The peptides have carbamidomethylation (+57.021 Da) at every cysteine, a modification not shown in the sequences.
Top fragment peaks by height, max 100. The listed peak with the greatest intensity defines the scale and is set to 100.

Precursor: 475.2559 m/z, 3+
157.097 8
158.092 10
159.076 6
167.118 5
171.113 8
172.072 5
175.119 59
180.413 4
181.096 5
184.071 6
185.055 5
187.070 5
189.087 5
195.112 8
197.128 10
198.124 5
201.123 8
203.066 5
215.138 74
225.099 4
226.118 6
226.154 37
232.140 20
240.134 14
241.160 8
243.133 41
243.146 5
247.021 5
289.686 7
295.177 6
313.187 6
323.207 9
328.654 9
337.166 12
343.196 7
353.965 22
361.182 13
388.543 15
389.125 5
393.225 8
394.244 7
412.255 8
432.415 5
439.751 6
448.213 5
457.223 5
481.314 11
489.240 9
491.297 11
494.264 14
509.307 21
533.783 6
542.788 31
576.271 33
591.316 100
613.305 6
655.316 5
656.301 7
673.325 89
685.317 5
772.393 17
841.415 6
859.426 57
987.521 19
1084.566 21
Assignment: IEPPKSVPSQEGR, 99%
Modified residues: none; Monoisotopic mass: 1422.7467 Da; Precursor error: -0.6 ppm; Explained intensity: 78%; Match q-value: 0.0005; Observed mass: 1422.746 Da; Order not fixed by the main ion series: I1-E2
Assignments: 158.092 y(1)-NH3, 159.076 int(EG-CO), 167.118 int(PP-CO), 175.119 y(1), 181.096 y(3)^2, 187.070 int(EG), 195.112 int(PP), 197.128 int(VP), 215.138 a(2), 226.154 int(PK), 232.140 y(2), 243.133 b(2), 295.177 int(PKS-H2O), 313.187 int(PKS), 323.207 int(PPK), 328.654 y(6)-NH3^2, 337.166 y(6)^2, 361.182 y(3), 412.255 int(PKSV), 489.240 y(4), 494.264 y(9)^2, 509.307 int(PPKSV), 533.783 y(10)-H2O^2, 542.788 y(10)^2, 576.271 y(5), 591.316 y(11)^2, 655.316 y(6)-H2O, 656.301 y(6)-NH3, 673.325 y(6), 772.393 y(7), 841.415 y(8)-H2O, 859.426 y(8), 987.521 y(9), 1084.566 y(10)

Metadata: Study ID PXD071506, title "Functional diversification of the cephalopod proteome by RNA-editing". Species in the dataset: Homo sapiens and Doryteuthis pealeii. The digestion used trypsin. Fragmentation was carried out by HCD, with Orbitrap Exploris 480 as the instrument.